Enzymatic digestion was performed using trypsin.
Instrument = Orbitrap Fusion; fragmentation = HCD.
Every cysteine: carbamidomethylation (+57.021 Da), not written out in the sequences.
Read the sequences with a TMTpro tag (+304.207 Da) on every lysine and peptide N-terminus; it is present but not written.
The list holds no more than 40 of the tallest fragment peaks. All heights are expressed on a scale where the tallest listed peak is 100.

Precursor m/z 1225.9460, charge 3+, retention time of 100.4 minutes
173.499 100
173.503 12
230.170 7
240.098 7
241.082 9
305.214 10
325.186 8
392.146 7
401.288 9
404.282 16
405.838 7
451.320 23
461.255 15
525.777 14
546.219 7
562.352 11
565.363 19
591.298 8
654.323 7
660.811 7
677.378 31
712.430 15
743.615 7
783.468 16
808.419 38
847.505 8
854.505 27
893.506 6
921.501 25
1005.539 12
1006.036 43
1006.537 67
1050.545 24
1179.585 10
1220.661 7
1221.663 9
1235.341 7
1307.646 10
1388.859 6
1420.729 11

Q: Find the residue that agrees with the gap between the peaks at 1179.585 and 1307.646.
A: Between the peaks lies a gap of 128.061, matching glutamine (Q), for which the residue mass is 128.059.

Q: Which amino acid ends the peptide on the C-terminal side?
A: K (lysine).

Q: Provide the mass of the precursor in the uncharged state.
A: 3674.816 Da, i.e. (m/z − 1.00728) × 3.

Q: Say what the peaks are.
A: y(1) +K = 451.320, y(2) +N = 565.363, y(3) +F = 712.430, y(4) +A = 783.468, y(5) +A = 854.505, b(1) +V = 404.282, b(3) +GT = 562.352, b(4) +D = 677.378, b(5) +M = 808.419, b(6) +L = 921.501, b(7) +E = 1050.545, b(8) +E = 1179.585, b(9) +Q = 1307.646, b(10) +I = 1420.729, a(6) = 893.506, internal-FED = 392.146, whole tag = 305.214

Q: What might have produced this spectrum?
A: VGTDMLEEQITAFEDYVQSM(ox)DVAAFNK
Estimated confidence: fairly high, 90%

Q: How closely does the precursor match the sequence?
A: Taking 1225.9400 as the calculated m/z, the error equals +4.9 ppm.

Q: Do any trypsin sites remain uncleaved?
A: None were missed.

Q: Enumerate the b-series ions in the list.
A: b1, b3, b4, b5, b6, b7, b8, b9 and b10.

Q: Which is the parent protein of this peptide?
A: Elongation factor 1-beta (Eef1b2, A6IPG1), residues 198 to 224 (not unique: other genes encoding it, 1).